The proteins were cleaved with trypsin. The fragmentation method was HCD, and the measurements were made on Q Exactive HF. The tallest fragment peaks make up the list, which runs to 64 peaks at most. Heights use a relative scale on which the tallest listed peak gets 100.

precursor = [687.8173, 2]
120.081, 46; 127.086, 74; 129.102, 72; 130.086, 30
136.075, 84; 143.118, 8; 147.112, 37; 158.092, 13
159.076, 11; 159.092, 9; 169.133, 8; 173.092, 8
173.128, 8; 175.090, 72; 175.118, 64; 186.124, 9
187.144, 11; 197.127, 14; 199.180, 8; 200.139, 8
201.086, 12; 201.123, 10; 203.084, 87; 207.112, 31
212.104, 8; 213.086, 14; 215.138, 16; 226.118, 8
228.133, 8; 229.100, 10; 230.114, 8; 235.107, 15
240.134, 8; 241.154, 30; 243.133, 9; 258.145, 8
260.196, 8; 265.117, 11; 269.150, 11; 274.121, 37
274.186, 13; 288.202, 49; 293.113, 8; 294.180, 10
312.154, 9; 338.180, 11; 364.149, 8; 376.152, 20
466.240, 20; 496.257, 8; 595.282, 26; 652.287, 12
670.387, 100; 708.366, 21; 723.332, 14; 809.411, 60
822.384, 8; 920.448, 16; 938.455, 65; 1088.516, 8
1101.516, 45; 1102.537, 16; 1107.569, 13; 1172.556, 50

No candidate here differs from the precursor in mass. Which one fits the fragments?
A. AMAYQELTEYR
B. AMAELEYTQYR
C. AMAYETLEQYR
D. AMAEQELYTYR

Answer: C, AMAYETLEQYR. The number of matched b and y ions is 7 for A, 7 for B, 11 for C and 6 for D.

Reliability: very strong
Fragment ions:
immonium Y: 136.075
y1-NH3: 158.092
a2: 175.090
y1: 175.118
TL-CO internal: 187.144
TL-H2O internal: 197.127
b2: 203.084
AY-CO internal: 207.112
TL internal: 215.138
AY internal: 235.107
LE internal: 243.133
YE-CO internal: 265.117
b3: 274.121
YE internal: 293.113
y2: 338.180
AYE internal: 364.149
y3: 466.240
y4: 595.282
y5: 708.366
y6: 809.411
y7-H2O: 920.448
y7: 938.455
y8: 1101.516
y9: 1172.556